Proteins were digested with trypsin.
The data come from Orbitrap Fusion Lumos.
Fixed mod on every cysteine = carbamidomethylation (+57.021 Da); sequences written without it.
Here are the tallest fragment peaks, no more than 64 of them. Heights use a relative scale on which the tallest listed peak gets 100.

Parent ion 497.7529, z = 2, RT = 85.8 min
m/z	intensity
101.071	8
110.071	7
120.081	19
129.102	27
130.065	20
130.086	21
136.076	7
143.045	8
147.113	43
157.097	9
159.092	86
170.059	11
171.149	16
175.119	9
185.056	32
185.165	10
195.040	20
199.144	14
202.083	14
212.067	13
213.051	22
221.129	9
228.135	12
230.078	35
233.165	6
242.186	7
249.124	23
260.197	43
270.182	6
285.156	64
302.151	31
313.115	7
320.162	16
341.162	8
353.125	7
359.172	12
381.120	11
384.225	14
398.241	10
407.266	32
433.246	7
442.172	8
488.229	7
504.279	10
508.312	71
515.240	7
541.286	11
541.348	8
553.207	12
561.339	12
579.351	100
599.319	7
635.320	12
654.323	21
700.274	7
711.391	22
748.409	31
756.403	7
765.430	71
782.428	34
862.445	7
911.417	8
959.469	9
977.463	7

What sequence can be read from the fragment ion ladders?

Precursor neutral mass is 993.491 Da (m/z 497.7529, charge state 2+).

y ladder, starting at 19.018 for water plus a proton, read from the C-terminus:
y1 147.113: +128.095 = K
y2 260.197: +113.084 = L/I
y3 407.266: +147.069 = F
y4 508.312: +101.046 = T
y5 579.351: +71.039 = A
y6 765.430: +186.079 = W
Delta mass, final y ion to intact peptide (MH+): 229.07 = a mass that would fit D + N

That gives <gap 229.07>WATFLK; these steps do not settle the rest. Read L as L or I.

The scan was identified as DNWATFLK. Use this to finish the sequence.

DN accounts for the 229.07 gap (calc. 229.070).
Peptide mass: 993.492 Da (calculated).

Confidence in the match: confident
Annotation: 579.351 (y5), 159.092 (imm W), 508.312 (y4), 765.430 (y6), 147.113 (y1), 260.197 (y2), 230.078 (b2), 407.266 (y3), 302.151 (internal ATF-H2O), 748.409 (y6-NH3), 129.102 (y1-H2O), 249.124 (internal TF), 213.051 (b2-NH3), 130.086 (y1-NH3), 120.081 (imm F), 320.162 (internal ATF), 202.083 (a2), 212.067 (b2-H2O), 359.172 (internal WAT), 561.339 (y5-H2O), 221.129 (internal TF-CO), 341.162 (internal WAT-H2O), 433.246 (internal ATFL), 242.186 (y2-H2O), 862.445 (y7-NH3)